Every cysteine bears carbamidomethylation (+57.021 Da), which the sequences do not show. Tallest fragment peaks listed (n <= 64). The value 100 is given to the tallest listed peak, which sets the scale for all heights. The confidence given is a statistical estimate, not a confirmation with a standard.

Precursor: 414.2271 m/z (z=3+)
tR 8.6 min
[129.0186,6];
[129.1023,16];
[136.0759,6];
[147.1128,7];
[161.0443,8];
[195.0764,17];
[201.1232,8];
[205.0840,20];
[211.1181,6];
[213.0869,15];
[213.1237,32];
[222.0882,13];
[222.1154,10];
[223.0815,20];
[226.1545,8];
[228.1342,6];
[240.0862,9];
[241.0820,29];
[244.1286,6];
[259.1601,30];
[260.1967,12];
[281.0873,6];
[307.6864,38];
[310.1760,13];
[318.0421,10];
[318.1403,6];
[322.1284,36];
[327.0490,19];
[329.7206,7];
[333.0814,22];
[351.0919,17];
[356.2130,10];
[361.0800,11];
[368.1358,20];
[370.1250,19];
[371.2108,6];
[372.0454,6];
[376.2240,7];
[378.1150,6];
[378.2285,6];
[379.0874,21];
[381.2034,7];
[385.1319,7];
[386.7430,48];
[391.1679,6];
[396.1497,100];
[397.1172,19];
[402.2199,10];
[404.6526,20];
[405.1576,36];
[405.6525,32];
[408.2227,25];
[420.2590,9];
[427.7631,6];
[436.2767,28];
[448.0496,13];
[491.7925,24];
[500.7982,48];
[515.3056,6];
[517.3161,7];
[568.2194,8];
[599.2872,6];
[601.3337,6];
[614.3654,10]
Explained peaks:
ion	m/z
y1	147.1128
y5++	329.7206
y6++	386.7430
y7++	436.2767
y8++	500.7982
b2	241.0820
b3	370.1250
y1-H2O	129.1023
y6-NH3++	378.2285
y7-NH3++	427.7631
y8-H2O++	491.7925
a2	213.0869
parent-H2O+++	408.2227
Call: [Gln->pyro-Glu]-QEEVNINRKK
ID confidence: 99%
Precursor error: +1.9 ppm | Explained intensity: 26% | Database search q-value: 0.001 | Species: Homo sapiens | Precursor neutral mass: 1239.659 Da | Order not shown by the fragments: Q1-E2, I6-K9

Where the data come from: The sample under study is from Homo sapiens. Conditions of this sample: strain: A375; material: melanoma cells; genotype: wild type; extract: MHC class I immunopeptides (mild acid elution); method: Orbitrap Astral, data dependent acquisition. Keep in mind that nobody digested this sample with a protease before measuring it. Dissociation method: HCD.